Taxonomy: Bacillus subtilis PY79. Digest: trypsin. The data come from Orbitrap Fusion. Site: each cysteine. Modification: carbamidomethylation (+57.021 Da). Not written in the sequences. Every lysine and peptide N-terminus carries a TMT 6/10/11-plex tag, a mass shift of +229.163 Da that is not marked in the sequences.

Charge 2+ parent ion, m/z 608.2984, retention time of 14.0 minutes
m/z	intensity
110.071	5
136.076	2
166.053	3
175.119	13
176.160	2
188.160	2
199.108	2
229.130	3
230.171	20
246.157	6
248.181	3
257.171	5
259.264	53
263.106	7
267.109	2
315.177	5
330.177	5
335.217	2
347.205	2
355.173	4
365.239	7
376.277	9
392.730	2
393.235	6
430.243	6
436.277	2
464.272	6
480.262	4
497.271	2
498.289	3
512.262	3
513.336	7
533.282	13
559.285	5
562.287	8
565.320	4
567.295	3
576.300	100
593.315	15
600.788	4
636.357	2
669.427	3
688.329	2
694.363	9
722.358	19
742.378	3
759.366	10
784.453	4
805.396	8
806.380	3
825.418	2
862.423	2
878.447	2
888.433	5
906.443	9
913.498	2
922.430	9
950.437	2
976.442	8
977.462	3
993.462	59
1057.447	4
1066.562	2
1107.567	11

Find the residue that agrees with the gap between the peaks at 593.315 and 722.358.
Gap 129.043: glutamate (E), residue mass 129.043.

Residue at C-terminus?
Arginine, R.

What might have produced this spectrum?
YAEEM[Oxidation]TAR (99%)

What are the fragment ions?
175.119 = y1; 246.157 = y2; 347.205 = y3; 393.235 = b1; 464.272 = b2; 593.315 = b3; 722.358 = b4; 229.130 = y2-NH3; 330.177 = y3-NH3; 430.243 = y4-CH4SO; 559.285 = y5-CH4SO; 688.329 = y6-CH4SO; 759.366 = y7-CH4SO; 805.396 = b5-CH4SO; 906.443 = b6-CH4SO; 365.239 = a1; 436.277 = a2; 565.320 = a3; 694.363 = a4; 576.300 = prec-CH4SO++; 136.076 = imm(Y); 230.171 = whole tag

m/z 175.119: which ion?
m/z 175.119 = y1; the last residue (R), charge 1+.

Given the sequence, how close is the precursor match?
The m/z should be 608.2975 in theory, so the error is +1.5 ppm.

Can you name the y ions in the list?
y1, y2 and y3.